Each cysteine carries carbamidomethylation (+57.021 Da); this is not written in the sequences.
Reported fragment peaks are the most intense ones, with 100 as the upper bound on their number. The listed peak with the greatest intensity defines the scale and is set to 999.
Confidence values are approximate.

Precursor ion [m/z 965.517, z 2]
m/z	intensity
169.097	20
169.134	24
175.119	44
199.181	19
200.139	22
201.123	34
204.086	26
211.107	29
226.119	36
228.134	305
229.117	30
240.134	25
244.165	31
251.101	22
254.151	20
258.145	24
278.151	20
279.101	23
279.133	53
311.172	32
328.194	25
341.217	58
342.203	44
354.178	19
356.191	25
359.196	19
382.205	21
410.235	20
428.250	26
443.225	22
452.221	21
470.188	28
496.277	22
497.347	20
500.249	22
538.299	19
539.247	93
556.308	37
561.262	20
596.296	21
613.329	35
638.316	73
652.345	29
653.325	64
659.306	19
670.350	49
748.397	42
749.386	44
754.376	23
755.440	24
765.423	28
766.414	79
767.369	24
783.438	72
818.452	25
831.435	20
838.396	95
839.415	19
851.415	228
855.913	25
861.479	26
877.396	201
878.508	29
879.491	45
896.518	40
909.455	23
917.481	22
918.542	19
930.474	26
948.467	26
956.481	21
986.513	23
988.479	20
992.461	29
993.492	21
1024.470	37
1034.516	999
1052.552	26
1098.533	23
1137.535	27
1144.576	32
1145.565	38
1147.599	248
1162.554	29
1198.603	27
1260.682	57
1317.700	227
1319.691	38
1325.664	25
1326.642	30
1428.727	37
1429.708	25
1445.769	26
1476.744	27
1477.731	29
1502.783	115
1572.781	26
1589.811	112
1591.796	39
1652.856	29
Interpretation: LNLSGQGLIPVAEVSSSMK (99%)
Mods: none
Chemical formula: C83H144N22O28S
Theoretical neutral mass: 1929.0241 Da
Share of listed intensity explained: 61%
Bonds covered: 13 of 18
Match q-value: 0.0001
Observed mass: 1929.019 Da
Assignments: 278.151 (y2) | 452.221 (y4) | 539.247 (y5) | 638.316 (y6) | 838.396 (y8) | 1034.516 (y10) | 1147.599 (y11) | 1260.682 (y12) | 1317.700 (y13) | 1445.769 (y14) | 1502.783 (y15) | 1589.811 (y16) | 228.134 (b2) | 341.217 (b3) | 428.250 (b4) | 613.329 (b6) | 670.350 (b7) | 783.438 (b8) | 896.518 (b9) | 1428.727 (y14-NH3) | 1572.781 (y16-NH3) | 211.107 (b2-NH3) | 410.235 (b4-H2O) | 652.345 (b7-H2O) | 653.325 (b7-NH3) | 765.423 (b8-H2O) | 766.414 (b8-NH3) | 878.508 (b9-H2O) | 879.491 (b9-NH3) | 200.139 (a2) | 755.440 (a8) | 201.123 (internal-LS) | 229.117 (internal-EV) | 240.134 (internal-LSG-H2O) | 258.145 (internal-LSG) | 356.191 (internal-GQGL) | 496.277 (internal-PVAEV)

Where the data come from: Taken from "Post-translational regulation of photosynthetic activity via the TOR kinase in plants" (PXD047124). The biological source of the sample is Nicotiana benthamiana. Enzyme: trypsin. Spectra were acquired by HCD fragmentation; the instrument was Q Exactive.